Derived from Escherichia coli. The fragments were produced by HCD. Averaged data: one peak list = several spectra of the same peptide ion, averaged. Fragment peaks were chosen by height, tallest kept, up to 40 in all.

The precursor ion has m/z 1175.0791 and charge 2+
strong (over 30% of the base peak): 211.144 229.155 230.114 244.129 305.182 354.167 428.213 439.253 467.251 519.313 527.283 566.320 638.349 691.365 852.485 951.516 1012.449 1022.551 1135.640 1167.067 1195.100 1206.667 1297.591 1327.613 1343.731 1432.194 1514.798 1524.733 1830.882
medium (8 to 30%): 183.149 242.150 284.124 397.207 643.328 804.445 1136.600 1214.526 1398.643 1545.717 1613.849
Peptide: AYEEGWVGNHALAFIGDTLSAK
Conf.: very strong, 99%
Molecular formula: C107H157N27O33
Cleavages seen: 11 of 21
What each peak is: 305.182 y3 +SAK, 519.313 y5 +TL, 691.365 y7 +GD, 804.445 y8 +I, 951.516 y9 +F, 1022.551 y10 +A, 1135.640 y11 +L, 1206.667 y12 +A, 1343.731 y13 +H, 1514.798 y15 +GN, 1613.849 y16 +V, 1214.526 b11, 1327.613 b12 +L, 1398.643 b13 +A, 1545.717 b14 +F